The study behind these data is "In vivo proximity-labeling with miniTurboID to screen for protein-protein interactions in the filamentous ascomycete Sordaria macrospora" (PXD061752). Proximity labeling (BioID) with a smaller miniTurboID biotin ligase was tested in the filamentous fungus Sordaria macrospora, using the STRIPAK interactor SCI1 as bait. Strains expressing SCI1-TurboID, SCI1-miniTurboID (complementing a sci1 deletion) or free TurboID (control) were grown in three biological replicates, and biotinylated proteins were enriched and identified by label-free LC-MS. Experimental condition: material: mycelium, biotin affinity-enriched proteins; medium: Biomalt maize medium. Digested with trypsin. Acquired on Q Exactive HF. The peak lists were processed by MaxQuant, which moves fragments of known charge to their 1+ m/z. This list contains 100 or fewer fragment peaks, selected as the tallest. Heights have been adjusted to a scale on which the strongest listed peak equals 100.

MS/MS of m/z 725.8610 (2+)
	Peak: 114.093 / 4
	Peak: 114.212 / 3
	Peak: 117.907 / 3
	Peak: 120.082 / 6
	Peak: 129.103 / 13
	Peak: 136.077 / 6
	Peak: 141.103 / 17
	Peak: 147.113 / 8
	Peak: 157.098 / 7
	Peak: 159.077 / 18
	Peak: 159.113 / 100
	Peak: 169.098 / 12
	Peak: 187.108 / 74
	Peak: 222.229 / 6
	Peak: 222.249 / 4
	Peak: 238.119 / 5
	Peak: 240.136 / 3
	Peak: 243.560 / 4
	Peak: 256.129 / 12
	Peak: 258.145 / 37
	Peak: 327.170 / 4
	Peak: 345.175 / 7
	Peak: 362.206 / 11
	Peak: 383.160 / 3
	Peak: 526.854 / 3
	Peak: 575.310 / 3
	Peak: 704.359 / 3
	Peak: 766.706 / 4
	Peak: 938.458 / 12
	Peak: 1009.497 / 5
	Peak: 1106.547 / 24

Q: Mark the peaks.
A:
147.11,y1 +K
362.21,y3 +SQ
575.31,y5 +NV
704.36,y6 +E
938.46,y8 +SF
1009.50,y9 +A
1106.55,y10 +P
187.11,b2 +SV
258.15,b3 +A
345.18,b4 +S
129.10,y1-18
169.10,b2-18
240.14,b3-18
327.17,b4-18
159.11,a2
159.08,int(AS)
238.12,int(ASP-18)
256.13,int(ASP)
120.08,imm. F

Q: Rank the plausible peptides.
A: SVASPASFENVSQK
Est. probability: 99%
Lower-ranked matches: -

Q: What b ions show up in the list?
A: b2, b3 and b4.